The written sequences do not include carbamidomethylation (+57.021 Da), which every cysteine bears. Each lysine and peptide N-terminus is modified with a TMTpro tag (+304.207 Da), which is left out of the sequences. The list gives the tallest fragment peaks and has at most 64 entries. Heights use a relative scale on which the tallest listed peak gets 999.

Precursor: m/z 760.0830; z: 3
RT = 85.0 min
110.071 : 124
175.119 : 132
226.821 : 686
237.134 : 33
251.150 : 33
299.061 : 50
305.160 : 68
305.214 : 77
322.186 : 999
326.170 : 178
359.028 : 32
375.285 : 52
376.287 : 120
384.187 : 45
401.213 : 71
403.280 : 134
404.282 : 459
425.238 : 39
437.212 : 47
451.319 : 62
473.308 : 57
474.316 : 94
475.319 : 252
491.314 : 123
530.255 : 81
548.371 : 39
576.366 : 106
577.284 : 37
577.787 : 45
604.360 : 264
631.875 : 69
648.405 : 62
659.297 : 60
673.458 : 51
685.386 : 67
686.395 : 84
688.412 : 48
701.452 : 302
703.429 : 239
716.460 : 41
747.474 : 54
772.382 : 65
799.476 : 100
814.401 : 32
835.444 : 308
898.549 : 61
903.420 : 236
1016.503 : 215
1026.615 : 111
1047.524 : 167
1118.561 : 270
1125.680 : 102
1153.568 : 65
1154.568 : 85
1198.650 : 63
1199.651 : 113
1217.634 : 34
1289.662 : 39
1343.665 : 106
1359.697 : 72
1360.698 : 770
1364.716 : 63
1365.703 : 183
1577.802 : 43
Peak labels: 110.07 -> imm H, 175.12 -> y1, 305.21 -> cleaved tag, 326.17 -> internal PLD, 376.29 -> a1, 384.19 -> y3-17, 401.21 -> y3, 404.28 -> b1, 425.24 -> internal PLDV, 473.31 -> b2-18, 491.31 -> b2, 530.26 -> y4, 577.28 -> y9(2+), 577.79 -> y9(2+)+i, 631.88 -> b9(2+), 659.30 -> y5, 673.46 -> a4, 688.41 -> b10(2+), 701.45 -> b4, 772.38 -> y6, 903.42 -> y7, 1016.50 -> y8, 1026.62 -> b7, 1125.68 -> b8, 1153.57 -> y9, 1154.57 -> y9+i, 1577.80 -> y13
Plausible peptides:
1. VSPLPLDVHLMIEEPER (prob. 80%)
2. VSPIPLDVHLMIEEPER (prob. 15%)

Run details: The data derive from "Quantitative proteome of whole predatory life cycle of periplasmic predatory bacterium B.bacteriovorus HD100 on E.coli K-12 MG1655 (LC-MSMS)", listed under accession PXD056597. In terms of species, the sample is from Bdellovibrio bacteriovorus HD100. Sample details: strain: HD100 and K-12 MG1655; material: cell pellet; genotype: wild type; medium: Ca/HEPES buffer. Protein cleavage by trypsin. Source instrument: Orbitrap Fusion Lumos.